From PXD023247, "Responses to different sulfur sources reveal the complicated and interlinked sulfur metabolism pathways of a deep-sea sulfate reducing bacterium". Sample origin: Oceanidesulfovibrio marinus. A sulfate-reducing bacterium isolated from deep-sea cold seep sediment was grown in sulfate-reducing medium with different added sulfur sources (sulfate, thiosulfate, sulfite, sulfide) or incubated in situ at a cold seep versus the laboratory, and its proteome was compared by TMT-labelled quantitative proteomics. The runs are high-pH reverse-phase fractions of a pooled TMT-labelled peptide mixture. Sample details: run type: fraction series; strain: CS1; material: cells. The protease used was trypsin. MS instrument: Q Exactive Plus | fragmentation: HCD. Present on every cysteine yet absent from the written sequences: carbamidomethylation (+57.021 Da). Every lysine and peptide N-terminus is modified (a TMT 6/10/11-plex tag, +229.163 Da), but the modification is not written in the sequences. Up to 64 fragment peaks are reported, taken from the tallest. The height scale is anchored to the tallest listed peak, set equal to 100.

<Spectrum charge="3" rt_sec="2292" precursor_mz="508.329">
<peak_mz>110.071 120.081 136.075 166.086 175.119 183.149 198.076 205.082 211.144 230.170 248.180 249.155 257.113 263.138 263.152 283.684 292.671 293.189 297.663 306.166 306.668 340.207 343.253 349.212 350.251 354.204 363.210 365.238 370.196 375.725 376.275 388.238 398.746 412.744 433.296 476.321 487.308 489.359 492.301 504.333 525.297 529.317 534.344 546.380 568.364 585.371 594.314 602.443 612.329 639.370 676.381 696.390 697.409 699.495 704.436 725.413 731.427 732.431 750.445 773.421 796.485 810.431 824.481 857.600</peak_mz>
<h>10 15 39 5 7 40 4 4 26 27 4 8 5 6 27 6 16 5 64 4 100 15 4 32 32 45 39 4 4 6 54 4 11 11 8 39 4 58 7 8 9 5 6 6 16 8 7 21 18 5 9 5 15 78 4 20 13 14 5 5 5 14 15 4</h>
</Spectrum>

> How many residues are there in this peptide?
Residues: 10.

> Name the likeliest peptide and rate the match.
1. TGHSLVPLLK, probability 99%

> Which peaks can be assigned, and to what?
b4++: 306.668
y4: 699.495
b4-H2O++: 297.663
y2: 489.359
y1: 376.275
b5-H2O++: 354.204
int PL-CO: 183.149
b5++: 363.210
y4++: 350.251
intact tag: 230.170
b3++: 263.152
int PL: 211.144
y3: 602.443
b5: 725.413
b4: 612.329
b6: 824.481
b6++: 412.744
Imm-H: 110.071
b3: 525.297
b4-H2O: 594.314
a6: 796.485
b2: 388.238

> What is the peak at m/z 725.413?
That peak, m/z 725.413, is b5: the first 5 residues (TGHSL), charge 1+.